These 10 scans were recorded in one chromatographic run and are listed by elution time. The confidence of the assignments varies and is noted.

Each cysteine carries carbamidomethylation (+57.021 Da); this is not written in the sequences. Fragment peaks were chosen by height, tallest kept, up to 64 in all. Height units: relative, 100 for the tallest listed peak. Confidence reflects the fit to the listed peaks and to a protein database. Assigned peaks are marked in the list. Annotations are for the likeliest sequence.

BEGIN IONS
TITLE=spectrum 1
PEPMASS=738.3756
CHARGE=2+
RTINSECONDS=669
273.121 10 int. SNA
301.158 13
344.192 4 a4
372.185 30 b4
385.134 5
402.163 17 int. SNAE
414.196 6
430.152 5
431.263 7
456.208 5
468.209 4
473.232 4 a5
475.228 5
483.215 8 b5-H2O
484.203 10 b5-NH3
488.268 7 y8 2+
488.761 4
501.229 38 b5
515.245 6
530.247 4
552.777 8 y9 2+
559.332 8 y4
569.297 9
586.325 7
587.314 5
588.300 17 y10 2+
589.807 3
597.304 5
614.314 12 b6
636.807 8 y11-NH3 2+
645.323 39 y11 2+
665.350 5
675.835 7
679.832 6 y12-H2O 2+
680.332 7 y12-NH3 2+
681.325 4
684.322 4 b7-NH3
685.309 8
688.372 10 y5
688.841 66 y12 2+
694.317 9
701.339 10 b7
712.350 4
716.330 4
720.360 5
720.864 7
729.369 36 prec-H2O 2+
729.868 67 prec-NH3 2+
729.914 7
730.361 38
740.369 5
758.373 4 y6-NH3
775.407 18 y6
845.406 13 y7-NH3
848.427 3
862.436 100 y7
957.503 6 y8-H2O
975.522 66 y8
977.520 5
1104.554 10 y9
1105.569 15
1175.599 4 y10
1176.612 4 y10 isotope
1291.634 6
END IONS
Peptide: VSNAEISSEQQRK, probability 0.99
Mods: none | Theoretical neutral mass: 1474.7376 Da

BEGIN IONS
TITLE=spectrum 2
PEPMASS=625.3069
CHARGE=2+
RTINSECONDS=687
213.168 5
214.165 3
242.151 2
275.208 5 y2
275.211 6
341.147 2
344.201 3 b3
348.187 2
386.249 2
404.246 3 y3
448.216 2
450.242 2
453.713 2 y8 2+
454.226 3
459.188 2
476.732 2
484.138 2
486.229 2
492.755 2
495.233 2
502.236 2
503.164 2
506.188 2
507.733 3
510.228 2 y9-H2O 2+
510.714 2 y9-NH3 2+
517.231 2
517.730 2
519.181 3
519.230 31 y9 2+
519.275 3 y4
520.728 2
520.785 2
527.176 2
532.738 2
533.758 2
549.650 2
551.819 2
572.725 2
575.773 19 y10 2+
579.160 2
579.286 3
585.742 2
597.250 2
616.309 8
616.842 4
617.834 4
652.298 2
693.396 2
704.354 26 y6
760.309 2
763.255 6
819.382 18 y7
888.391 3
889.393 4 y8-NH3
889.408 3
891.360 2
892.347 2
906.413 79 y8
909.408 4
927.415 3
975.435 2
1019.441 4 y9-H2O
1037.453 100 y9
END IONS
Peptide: VIMSDGQDEKK, probability 0.99
Mods: none | Theoretical neutral mass: 1248.6020 Da

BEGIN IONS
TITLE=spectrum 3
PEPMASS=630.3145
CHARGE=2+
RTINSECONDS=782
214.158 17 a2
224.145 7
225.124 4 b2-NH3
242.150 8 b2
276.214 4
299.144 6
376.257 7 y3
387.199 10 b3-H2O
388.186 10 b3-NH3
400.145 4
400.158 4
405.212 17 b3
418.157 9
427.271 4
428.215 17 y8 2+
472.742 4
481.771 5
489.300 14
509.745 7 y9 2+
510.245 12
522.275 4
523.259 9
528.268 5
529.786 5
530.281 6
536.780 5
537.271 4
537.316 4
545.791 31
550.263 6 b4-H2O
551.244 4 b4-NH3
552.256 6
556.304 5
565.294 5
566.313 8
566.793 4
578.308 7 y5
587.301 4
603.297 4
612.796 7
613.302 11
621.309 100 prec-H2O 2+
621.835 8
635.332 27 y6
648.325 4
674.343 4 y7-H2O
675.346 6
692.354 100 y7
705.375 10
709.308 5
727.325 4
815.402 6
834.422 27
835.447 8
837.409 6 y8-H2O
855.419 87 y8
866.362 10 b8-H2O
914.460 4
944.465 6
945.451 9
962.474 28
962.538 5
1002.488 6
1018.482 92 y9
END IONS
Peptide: QIYYGGSDTKK, probability 0.99
Mods: none | Theoretical neutral mass: 1258.6194 Da

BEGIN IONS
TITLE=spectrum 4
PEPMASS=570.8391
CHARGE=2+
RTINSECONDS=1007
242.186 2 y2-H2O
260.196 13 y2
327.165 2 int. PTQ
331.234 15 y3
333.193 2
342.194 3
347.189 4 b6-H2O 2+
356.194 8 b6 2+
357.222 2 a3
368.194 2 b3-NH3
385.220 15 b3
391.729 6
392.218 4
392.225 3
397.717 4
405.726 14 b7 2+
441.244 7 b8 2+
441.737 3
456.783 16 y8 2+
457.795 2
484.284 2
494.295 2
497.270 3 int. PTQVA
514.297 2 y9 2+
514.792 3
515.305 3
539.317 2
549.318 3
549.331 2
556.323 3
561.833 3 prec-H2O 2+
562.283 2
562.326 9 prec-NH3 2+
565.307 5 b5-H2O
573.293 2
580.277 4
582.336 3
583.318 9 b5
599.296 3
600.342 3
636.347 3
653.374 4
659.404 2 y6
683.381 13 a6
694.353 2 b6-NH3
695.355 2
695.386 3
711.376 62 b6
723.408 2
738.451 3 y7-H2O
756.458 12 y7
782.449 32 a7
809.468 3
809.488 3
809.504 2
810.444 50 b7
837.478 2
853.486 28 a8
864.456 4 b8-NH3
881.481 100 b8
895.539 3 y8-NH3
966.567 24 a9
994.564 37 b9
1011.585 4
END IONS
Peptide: LDRPTQVALK, probability 0.99
Mods: none | Theoretical neutral mass: 1139.6663 Da

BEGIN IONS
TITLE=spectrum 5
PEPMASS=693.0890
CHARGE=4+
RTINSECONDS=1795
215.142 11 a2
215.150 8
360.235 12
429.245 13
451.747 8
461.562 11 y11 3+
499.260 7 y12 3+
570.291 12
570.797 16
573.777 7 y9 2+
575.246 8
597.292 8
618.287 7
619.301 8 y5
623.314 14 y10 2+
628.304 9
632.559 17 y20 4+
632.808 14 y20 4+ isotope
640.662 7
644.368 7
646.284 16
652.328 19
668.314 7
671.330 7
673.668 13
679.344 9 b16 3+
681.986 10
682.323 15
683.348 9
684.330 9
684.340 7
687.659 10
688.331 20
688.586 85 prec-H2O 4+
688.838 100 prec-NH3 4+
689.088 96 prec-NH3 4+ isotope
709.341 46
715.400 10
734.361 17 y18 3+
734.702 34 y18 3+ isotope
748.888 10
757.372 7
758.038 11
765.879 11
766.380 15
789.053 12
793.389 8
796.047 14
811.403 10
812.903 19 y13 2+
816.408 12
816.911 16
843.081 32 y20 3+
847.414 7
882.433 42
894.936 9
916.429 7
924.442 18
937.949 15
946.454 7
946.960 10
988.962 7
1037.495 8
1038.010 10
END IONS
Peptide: EIYYKDGLYELHVFHKDQDQTK, probability 0.90
Mods: none | Theoretical neutral mass: 2768.3446 Da

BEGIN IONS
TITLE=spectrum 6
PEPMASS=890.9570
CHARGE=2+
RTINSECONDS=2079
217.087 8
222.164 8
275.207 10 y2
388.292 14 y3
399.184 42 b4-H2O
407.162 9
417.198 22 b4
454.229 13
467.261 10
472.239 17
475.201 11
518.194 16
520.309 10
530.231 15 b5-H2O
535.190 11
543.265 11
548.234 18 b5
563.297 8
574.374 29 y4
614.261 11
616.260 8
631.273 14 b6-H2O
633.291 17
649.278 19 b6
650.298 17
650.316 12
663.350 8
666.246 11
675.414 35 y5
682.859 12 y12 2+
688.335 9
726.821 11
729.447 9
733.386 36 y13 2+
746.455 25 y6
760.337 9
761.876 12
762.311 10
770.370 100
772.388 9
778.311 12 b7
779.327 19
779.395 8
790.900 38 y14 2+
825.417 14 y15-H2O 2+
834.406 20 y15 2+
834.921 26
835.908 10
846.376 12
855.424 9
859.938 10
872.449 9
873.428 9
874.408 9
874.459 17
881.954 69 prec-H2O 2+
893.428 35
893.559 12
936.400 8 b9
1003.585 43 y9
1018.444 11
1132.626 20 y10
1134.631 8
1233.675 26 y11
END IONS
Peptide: LSDTMTEGTVATWLKK, probability 0.99
Mods: none | Theoretical neutral mass: 1779.9077 Da

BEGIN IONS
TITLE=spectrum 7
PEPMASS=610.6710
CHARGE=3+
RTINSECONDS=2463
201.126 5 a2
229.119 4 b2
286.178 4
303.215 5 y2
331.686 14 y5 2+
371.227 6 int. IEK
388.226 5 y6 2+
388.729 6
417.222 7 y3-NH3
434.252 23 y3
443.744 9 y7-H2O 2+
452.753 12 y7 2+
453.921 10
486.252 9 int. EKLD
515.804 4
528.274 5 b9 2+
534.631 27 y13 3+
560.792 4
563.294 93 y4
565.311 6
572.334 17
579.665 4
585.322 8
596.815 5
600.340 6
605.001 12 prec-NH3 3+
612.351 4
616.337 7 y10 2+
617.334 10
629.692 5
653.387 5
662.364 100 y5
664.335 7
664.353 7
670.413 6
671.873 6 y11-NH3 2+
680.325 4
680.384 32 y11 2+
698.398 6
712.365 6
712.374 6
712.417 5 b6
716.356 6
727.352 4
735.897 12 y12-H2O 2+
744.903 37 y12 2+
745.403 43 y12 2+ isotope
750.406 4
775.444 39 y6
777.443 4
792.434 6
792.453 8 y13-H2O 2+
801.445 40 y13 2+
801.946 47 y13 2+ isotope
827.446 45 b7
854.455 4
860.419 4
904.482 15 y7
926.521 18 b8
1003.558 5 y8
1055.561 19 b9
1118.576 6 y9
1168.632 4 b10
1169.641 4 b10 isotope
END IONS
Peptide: DLIEKLDVELVEMKR, probability 0.99
Mods: none | Theoretical neutral mass: 1828.9968 Da

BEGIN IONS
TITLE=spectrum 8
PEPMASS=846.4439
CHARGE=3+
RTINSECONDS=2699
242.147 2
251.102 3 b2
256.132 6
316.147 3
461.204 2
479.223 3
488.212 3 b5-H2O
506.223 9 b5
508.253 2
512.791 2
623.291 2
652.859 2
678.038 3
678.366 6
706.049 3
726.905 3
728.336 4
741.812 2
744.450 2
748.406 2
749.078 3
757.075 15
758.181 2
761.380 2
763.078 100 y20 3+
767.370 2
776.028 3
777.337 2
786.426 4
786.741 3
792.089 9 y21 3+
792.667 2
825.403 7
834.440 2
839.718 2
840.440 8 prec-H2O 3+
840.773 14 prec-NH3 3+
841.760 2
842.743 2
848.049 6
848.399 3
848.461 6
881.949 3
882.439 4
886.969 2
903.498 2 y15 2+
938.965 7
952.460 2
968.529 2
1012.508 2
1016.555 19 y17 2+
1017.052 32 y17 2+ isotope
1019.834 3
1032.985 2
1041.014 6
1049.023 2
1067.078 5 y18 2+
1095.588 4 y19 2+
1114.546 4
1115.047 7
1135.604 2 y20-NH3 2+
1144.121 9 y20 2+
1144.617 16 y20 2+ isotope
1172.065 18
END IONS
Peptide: YSPGTPEIEIFTENVKDMILIK, probability 0.60

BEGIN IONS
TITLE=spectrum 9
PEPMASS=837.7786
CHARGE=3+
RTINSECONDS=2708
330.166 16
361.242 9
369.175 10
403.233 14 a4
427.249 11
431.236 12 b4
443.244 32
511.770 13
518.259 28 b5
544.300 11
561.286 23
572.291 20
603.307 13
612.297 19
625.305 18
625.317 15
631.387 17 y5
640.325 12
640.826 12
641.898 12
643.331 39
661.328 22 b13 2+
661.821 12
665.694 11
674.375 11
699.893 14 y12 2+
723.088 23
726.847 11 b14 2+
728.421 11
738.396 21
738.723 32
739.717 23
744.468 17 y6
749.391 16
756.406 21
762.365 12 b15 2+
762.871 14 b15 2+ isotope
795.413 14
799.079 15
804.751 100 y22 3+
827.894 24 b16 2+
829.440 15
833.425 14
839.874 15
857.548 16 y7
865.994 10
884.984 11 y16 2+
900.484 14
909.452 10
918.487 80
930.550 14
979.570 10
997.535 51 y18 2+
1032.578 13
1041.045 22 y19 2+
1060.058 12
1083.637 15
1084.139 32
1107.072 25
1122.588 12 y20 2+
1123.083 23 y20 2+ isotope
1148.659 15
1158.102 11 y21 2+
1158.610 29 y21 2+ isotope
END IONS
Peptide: VPAYSPQAVAEHAMAMILTLNRK, probability 0.99
Mods: none | Theoretical neutral mass: 2510.3138 Da
Likely co-fragmented peptide: SEILEAIPFIGELDK (2+, m/z 837.45): b3 330.166, y5 561.286, b5 572.291, b6 643.331, y6 674.375, y8 918.487

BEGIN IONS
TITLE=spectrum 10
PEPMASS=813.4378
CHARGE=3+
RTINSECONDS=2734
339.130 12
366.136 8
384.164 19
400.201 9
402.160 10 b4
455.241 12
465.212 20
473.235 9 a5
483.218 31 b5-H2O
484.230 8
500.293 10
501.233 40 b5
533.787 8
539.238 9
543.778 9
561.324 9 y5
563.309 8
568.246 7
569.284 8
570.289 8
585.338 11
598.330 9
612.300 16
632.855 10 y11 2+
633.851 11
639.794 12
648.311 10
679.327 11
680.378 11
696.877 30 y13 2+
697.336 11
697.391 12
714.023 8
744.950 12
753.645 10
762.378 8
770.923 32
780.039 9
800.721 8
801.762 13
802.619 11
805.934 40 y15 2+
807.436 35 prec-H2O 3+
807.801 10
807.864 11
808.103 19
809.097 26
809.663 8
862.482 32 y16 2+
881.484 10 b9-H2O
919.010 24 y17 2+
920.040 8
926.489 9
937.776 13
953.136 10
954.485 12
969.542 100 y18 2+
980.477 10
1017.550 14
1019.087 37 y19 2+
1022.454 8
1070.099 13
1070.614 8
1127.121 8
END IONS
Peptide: EGNTVTIIAFGAPVHWALETLAK, probability 0.90
Mods: none | Theoretical neutral mass: 2437.3005 Da

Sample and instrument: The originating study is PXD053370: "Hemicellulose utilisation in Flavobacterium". Species sampled: Flavobacterium sp. F52. Recorded for this sample: strain: DSM2064 (UW101); material: whole cells; medium: minimal A medium with glucose. Digest: trypsin. Acquisition was done on Orbitrap Fusion.